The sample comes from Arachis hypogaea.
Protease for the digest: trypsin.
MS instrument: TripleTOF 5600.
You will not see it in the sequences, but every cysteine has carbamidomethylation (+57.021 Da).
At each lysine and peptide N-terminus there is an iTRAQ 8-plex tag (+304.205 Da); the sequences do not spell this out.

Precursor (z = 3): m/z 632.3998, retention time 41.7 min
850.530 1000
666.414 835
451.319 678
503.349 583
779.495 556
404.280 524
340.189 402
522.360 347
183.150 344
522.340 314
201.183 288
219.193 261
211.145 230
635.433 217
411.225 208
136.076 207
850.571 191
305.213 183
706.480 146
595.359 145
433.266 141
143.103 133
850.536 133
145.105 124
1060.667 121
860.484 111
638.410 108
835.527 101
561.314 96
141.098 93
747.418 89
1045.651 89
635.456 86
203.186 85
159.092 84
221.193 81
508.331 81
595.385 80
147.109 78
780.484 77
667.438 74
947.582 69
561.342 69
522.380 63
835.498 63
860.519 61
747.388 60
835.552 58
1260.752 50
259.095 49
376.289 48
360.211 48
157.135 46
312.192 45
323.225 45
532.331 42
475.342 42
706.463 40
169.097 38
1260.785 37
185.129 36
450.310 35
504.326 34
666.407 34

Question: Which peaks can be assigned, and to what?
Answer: 136.076 [imm(Y)]; 157.135 [IA-CO internal]; 169.097 [AP internal]; 183.150 [PI-CO internal]; 185.129 [IA internal]; 211.145 [PI internal]; 305.213 [whole tag]; 340.189 [PIE internal]; 376.289 [a1]; 404.280 [b1]; 411.225 [APIE internal]; 451.319 [y1]; 503.349 [b2]; 522.360 [y2]; 635.433 [y3]; 638.410 [a3]; 666.414 [b3]; 706.480 [y4]; 779.495 [b4]; 835.527 [y5]; 850.536 [b5]; 947.582 [b6]; 1045.651 [y7]; 1060.667 [b7]; 1260.752 [b9]

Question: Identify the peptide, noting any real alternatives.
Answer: VVYIAPIEALAK [very high]

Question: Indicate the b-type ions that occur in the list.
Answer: b1, b2, b3, b4, b5, b6, b7 and b9.

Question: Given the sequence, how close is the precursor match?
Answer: The error is +1.2 ppm relative to the theoretical m/z of 632.3990.

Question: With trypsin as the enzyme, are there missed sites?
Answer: There are none.